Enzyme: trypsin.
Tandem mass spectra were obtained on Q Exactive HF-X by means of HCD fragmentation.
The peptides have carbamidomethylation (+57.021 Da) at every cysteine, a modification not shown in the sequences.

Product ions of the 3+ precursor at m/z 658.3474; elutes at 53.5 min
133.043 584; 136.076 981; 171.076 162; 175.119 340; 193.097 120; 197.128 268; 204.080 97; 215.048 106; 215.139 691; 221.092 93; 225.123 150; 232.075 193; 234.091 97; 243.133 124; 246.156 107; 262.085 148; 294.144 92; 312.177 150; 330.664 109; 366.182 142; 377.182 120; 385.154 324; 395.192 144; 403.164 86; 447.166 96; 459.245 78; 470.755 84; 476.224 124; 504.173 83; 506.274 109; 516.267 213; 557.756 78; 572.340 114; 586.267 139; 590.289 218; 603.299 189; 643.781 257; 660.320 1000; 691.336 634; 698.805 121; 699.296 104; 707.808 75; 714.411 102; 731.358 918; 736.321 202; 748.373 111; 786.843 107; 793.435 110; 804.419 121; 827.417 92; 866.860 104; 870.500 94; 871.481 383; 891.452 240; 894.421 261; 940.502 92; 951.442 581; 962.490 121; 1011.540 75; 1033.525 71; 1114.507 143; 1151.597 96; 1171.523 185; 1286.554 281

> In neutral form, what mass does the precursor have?
1972.020 Da, the result of (m/z minus 1.00728) times 3.

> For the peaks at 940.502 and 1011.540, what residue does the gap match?
Observed difference: 71.038. Matching residue: alanine (A). Residue mass: 71.037.

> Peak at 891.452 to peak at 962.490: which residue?
The peaks are 71.038 apart, matching alanine (A) with residue mass 71.037.

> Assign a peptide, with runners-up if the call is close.
1. ACGVSRPVIAASITTNEAR [confident]

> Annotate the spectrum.
133.043: C(cam) immonium, 175.119: y1, 204.080: a2, 232.075: b2, 246.156: y2, 470.755: b9^2, 506.274: b10^2, 590.289: y5, 691.336: y6, 793.435: y15^2, 804.419: y7, 827.417: b8, 871.481: y17^2, 891.452: y8, 940.502: b9, 962.490: y9, 1011.540: b10, 1033.525: y10, 1151.597: b12-H2O

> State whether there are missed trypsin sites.
It has none.

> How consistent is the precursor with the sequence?
We calculate m/z 658.3459, so the error is +2.2 ppm.